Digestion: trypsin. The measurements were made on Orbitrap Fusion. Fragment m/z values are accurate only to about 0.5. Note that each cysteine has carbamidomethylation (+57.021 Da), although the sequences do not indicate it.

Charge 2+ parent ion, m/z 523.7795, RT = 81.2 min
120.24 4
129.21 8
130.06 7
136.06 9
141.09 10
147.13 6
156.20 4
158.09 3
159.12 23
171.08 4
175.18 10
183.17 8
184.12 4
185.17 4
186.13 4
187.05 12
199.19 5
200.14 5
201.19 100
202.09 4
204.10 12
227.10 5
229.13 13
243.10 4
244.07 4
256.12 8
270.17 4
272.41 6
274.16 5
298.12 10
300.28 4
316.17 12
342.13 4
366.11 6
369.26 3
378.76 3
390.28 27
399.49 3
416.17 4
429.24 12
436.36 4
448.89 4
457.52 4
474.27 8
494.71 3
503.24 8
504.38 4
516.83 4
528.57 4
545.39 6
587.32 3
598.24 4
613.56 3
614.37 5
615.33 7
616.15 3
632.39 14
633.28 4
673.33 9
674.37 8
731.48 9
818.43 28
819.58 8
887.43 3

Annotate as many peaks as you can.
129.21 -> y1-H2O; 147.13 -> y1; 159.12 -> W immonium; 186.13 -> y2-H2O; 187.05 -> y2-NH3; 201.19 -> a2; 204.10 -> y2; 229.13 -> b2; 298.12 -> b3-H2O; 316.17 -> b3; 390.28 -> y3; 503.24 -> y4; 614.37 -> y5-H2O; 615.33 -> y5-NH3; 616.15 -> y5-NH3 isotope; 632.39 -> y5; 633.28 -> y5 isotope; 731.48 -> y6; 818.43 -> y7; 819.58 -> y7 isotope

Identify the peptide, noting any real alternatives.
DLSVELWGK
Estimated confidence: almost certain, 99%
Other contenders: n/a

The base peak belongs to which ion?
At m/z 201.19: a2, corresponding to the first 2 residues (DL), charge 1+, minus CO.

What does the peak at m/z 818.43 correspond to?
Ion y7 is the peak at m/z 818.43: the last 7 residues (SVELWGK), charge 1+.